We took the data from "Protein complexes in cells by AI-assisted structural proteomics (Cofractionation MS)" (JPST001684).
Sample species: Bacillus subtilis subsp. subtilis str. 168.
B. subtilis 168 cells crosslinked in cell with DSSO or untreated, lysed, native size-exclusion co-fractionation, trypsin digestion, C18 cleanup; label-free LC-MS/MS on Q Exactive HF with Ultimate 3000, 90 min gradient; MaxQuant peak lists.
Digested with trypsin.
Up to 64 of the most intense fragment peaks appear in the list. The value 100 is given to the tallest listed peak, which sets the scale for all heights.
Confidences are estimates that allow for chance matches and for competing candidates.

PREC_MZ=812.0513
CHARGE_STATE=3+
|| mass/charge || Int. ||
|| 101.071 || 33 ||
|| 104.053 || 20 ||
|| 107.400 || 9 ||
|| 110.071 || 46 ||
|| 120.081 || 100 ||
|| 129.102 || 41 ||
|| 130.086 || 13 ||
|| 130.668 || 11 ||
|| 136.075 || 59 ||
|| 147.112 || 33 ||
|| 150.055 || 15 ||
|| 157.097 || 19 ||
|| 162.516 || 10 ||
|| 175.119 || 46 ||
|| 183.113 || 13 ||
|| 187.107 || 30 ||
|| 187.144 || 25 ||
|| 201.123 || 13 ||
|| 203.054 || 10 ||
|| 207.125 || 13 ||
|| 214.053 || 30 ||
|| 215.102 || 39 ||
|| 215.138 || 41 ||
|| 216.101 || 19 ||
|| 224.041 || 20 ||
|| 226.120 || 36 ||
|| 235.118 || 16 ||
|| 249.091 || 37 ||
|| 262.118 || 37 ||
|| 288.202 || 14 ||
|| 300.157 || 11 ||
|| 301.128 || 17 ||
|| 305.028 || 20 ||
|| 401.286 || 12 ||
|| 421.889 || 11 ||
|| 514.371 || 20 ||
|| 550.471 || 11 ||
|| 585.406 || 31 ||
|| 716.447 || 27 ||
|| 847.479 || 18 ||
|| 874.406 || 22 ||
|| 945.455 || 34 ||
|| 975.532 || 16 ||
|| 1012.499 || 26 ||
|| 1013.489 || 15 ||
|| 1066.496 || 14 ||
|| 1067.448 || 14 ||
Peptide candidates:
#1 TM(+15.99)PHPGFPTDM(+15.99)QSQMMALLLR - highly likely
Chemical formula: C104H168N28O31S4
Monoisotopic mass: 2433.1313 Da
Precursor error: +0.3 ppm
Matched intensity: 35%
Residues the ladder does not order: T1-M2, P3-Q14
Assignments: 175.119 [y1]; 288.202 [y2]; 401.286 [y3]; 514.371 [y4]; 585.406 [y5]; 716.447 [y6]; 847.479 [y7]; 249.091 [b2]; 101.071 [imm. Q]; 104.053 [imm. M]; 110.071 [imm. H]; 120.081 [imm. F]